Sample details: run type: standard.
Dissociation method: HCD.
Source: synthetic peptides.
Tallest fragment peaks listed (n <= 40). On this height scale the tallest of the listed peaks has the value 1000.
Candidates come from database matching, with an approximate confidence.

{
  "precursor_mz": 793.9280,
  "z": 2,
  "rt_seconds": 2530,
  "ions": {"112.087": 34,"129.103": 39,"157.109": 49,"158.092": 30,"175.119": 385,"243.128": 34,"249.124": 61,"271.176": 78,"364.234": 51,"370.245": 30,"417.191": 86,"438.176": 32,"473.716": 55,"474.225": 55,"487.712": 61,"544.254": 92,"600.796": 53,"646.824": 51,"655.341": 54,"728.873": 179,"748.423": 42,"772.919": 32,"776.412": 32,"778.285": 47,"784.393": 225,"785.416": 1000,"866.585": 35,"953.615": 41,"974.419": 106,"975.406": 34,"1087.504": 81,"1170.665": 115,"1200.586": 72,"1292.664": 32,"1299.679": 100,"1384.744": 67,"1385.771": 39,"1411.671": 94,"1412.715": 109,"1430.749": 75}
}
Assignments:
y1 +R 175.12
y8 866.59
y9 +S 953.62
y11 +GC[Carbamidomethyl] 1170.67
y13 +ME 1430.75
b3 +RME 417.19
b8(2+) 438.18
b9 +V 974.42
b9(2+) 487.71
b10 +L 1087.50
b10(2+) 544.25
b11 +L 1200.59
b11(2+) 600.80
y1-H2O 157.11
y1-NH3 158.09
y2-NH3 271.18
y3-NH3 370.25
parent-NH3(2+) 785.42
imm. R-NH3 112.09
Interpretation: RMEGC[Carbamidomethyl]SGPVLLVLR (confident, 99%)
Precursor mass error: -1.1 ppm; Share of listed intensity explained: 63%; Order not shown by the fragments: M2-E3, G4-C5, G7-P8, V12-L13